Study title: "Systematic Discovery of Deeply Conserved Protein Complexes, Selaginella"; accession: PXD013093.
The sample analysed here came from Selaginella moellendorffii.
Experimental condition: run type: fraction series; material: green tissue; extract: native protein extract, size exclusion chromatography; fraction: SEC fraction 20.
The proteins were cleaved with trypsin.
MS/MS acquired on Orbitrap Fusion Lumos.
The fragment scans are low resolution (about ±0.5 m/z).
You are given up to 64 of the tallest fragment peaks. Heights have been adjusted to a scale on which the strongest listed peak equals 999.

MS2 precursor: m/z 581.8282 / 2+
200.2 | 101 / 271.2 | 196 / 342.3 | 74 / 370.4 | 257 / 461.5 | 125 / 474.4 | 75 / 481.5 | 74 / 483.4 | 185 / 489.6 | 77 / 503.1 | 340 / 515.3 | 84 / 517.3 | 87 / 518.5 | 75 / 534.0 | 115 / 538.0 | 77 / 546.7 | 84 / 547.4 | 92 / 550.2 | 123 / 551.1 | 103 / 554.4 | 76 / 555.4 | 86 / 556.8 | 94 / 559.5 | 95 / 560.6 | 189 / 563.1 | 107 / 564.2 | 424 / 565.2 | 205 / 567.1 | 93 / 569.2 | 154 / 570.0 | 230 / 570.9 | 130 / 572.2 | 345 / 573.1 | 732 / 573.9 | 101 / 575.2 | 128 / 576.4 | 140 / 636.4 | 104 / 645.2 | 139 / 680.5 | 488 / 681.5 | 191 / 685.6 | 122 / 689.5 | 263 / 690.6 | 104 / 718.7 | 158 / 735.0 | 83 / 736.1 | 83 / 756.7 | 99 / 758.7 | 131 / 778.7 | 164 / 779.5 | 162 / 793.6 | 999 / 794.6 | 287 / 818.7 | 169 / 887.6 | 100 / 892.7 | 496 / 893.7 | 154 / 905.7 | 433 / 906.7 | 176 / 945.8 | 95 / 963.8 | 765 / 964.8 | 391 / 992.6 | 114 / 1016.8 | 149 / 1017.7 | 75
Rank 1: AQAVITTM[Oxidation]LAK
Certainty: 99%
Other candidates: n/a
Mods: oxidation on M8; Elemental formula: C50H91N13O16S; Precursor mass error: -0.8 ppm; Matched intensity: 47%; Backbone bonds with an ion: 7 of 10; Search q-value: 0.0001; Precursor neutral mass: 1161.642 Da; Order not shown by the fragments: M8-A10
Assigned peaks: {"b2+": 200.2, "b3+": 271.2, "a4+": 342.3, "b4+": 370.4, "b5+": 483.4, "y10++": 546.7, "p-H2O++": 573.1, "y6+": 680.5, "y6+ isotope": 681.5, "b7+": 685.6, "y7+": 793.6, "y7+ isotope": 794.6, "y8+": 892.7, "y8+ isotope": 893.7, "b9+ or y9-H2O+": 945.8, "y9+": 963.8, "y9+ isotope": 964.8, "b10+": 1016.8, "b10+ isotope": 1017.7}